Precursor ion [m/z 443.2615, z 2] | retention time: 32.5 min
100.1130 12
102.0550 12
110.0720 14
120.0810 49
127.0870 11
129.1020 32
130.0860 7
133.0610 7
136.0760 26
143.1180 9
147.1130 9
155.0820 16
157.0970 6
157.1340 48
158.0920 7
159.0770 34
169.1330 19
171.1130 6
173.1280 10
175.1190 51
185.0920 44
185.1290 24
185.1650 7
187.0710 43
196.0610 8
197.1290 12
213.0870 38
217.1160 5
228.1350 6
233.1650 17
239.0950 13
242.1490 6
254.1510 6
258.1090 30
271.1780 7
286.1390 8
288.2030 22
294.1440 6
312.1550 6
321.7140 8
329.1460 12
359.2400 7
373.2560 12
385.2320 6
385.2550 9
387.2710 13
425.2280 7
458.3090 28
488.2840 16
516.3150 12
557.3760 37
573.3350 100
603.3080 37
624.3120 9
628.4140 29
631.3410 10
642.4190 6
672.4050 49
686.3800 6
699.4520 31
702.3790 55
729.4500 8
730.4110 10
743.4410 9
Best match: DAAAVVALR, confident, 99%
PTMs: none | Molecular formula: C38H68N12O12 | Precursor error: +0.5 ppm | Intensity explained: 28% | Backbone bonds with an ion: 7 of 8 | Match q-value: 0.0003 | Protein match: Probable polyketide synthase Pks7 (pks7, P94996) | Protein positions: 671-679 | Order taken from the database: D1-A2
Interpreted peaks:
y_1 175.1190
y_2 288.2030
y_3 359.2400
y_4 458.3090
y_5 557.3760
y_6 628.4140
y_7 699.4520
b_2 187.0710
b_3 258.1090
b_4 329.1460
y_1-NH3 158.0920
y_2-NH3 271.1780
a_2 159.0770
internal-AAV 242.1490
Likely co-fragmented peptide: DPVGEVLR/2 at m/z 442.75, with b_2 213.0870, b_3 312.1550, y_3 387.2710, y_4 516.3150, y_5 573.3350, y_6 672.4050

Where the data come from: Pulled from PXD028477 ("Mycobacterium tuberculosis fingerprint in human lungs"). Species listed for the study: Homo sapiens and Mycobacterium tuberculosis H37Rv. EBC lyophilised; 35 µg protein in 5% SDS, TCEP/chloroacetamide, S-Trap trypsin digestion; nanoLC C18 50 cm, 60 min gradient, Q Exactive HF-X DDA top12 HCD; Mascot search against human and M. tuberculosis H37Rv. Recorded for this sample: material: exhaled breath condensate; extract: total protein, trypsin digest. The digesting enzyme was trypsin. The instrument was Q Exactive HF-X.